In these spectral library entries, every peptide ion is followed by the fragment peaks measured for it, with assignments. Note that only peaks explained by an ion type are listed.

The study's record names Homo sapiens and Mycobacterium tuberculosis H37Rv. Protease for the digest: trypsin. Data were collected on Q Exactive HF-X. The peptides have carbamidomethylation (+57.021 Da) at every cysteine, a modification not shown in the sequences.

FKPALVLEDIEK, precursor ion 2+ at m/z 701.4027
  102.055;4 immonium E
  120.081;13 immonium F
  129.102;100 y1-H2O
  130.087;4 y1-NH3
  147.113;7 y1
  258.145;2 y2-H2O
  259.145;2 b2-NH3
  276.155;3 y2
  276.171;13 b2
  282.181;10 int. PAL
  381.250;7 int. PALV
  389.240;3 y3
  486.260;3 y4-H2O
  494.335;2 int. PALVL
  504.268;4 y4
  623.377;3 int. PALVLE
  633.312;5 y5
  746.393;15 y6
  845.462;9 y7
  958.549;9 y8
  1029.583;9 y9
Probability: 99%